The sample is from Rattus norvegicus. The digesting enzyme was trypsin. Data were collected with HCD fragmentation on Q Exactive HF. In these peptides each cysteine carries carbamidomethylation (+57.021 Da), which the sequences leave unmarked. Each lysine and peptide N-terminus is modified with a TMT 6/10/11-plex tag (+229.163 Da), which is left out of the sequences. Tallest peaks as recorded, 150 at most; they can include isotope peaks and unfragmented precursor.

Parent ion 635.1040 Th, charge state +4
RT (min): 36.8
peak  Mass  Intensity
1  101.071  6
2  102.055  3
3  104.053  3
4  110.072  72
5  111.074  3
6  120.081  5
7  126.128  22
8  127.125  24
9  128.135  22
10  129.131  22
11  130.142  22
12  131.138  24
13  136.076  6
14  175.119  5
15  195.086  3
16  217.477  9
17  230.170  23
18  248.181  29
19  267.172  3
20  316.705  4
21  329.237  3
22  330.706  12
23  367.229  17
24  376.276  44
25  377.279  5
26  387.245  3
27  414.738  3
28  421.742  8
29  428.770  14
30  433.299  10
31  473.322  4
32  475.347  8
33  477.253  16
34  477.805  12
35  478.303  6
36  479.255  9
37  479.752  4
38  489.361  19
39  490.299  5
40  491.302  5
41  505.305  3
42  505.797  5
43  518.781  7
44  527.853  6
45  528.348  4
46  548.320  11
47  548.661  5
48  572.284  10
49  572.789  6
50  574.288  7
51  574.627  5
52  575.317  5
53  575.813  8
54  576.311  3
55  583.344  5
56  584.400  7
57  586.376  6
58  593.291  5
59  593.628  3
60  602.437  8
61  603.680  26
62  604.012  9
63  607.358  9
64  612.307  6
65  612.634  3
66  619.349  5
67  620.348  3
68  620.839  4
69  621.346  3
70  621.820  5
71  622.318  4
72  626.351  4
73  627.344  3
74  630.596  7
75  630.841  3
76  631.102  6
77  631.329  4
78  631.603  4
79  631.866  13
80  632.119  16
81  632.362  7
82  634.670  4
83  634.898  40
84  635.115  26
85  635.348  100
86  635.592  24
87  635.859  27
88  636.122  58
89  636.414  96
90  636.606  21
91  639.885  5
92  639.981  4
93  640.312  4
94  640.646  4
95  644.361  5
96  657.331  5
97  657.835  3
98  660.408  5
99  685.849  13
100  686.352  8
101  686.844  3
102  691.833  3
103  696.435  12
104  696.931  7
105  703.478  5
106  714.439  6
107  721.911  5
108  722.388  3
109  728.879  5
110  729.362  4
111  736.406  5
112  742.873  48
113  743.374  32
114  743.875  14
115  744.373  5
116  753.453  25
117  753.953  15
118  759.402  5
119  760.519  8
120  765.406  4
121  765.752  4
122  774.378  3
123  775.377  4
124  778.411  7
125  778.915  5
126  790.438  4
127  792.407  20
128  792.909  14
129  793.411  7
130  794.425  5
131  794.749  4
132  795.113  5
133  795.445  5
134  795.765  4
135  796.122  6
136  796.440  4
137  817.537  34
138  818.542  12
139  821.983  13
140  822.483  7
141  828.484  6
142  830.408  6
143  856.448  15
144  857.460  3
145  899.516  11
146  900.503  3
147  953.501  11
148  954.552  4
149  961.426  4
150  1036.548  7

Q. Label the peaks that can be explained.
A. 376.276 -> y1 +K | 489.361 -> y2 +L | 602.437 -> y3 +I | 760.519 -> y5 +GT | 817.537 -> y6 +G | 477.805 -> y7 2+ +H | 421.742 -> b5 2+ | 479.255 -> b6 2+ +D | 572.284 -> b8 2+ +AN(+0.98) | 621.820 -> b9 2+ +V | 657.331 -> b10 2+ +A | 685.849 -> b11 2+ +G | 742.873 -> b12 2+ +N | 792.407 -> b13 2+ +V | 574.288 -> b14 3+ +H | 593.291 -> b15 3+ +G | 612.307 -> b16 3+ +G | 630.596 -> precursor-H2O 4+ | 630.841 -> precursor-NH3 4+ | 104.053 -> immonium M | 110.072 -> immonium H | 230.170 -> whole tag | 126.128 -> reporter | 127.125 -> reporter | 128.135 -> reporter | 129.131 -> reporter | 130.142 -> reporter | 131.138 -> reporter | 111.074 -> immonium H isotope | 377.279 -> y1 isotope | 478.303 -> y7 2+ isotope | 479.752 -> b6 2+ isotope | 572.789 -> b8 2+ isotope | 574.627 -> b14 3+ isotope | 593.628 -> b15 3+ isotope | 622.318 -> b9 2+ isotope | 657.835 -> b10 2+ isotope | 686.352 -> b11 2+ isotope | 743.374 -> b12 2+ isotope | 743.875 -> b12 2+ 2nd isotope | 744.373 -> b12 2+ 3rd isotope | 792.909 -> b13 2+ isotope | 793.411 -> b13 2+ 2nd isotope | 818.542 -> y6 isotope

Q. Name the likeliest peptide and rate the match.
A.
1. IMRPDDAN(+0.98)VAGNVHGGTILK - 98%

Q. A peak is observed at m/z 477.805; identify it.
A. The peak at m/z 477.805 is y7 2+: the last 7 residues (HGGTILK), charge 2+.

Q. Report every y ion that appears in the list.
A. y1, y2, y3, y5, y6 and y7.